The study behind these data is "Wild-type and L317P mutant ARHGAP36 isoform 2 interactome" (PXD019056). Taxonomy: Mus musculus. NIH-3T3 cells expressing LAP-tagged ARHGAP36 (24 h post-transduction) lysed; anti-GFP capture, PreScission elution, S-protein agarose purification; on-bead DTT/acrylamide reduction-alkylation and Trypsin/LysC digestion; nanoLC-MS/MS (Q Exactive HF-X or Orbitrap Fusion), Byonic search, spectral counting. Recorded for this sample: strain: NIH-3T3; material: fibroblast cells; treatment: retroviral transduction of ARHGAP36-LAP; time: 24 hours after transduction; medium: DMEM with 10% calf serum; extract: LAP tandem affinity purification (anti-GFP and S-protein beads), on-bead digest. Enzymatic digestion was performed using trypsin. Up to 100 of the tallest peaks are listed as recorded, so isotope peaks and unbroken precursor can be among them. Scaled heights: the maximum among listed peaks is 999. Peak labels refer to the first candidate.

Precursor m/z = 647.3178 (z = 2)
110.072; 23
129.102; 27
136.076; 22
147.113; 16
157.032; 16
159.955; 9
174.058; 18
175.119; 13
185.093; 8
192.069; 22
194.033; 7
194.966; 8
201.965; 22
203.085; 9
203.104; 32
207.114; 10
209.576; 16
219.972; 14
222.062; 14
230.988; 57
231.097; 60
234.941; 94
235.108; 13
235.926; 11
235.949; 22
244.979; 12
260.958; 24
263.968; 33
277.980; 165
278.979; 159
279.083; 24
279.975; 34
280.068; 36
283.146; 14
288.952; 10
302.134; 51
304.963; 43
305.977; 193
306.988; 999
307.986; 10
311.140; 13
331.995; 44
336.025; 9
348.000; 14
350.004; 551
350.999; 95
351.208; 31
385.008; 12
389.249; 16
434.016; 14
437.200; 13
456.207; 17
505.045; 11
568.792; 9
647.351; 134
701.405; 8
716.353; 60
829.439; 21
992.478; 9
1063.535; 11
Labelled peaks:
mz,ion
147.113,y1
389.249,y3
716.353,y6
829.439,y7
1063.535,y9
231.097,b2
302.134,b3
129.102,y1-H2O
203.104,a2
136.076,immonium Y
Ranking:
1) TEAYLPDDKNK, high, 90%
Modifications: none
Molecular formula: C56H88N14O21
Calculated monoisotopic mass: 1292.6248 Da
Mass error: -2.9 ppm
Cleavages seen: 6 of 10
Source protein: Protein transport protein Sec16A (Sec16a, E9QAT4)
Residues: 2139-2149
Organism: Mus musculus
Observed mass: 1292.621 Da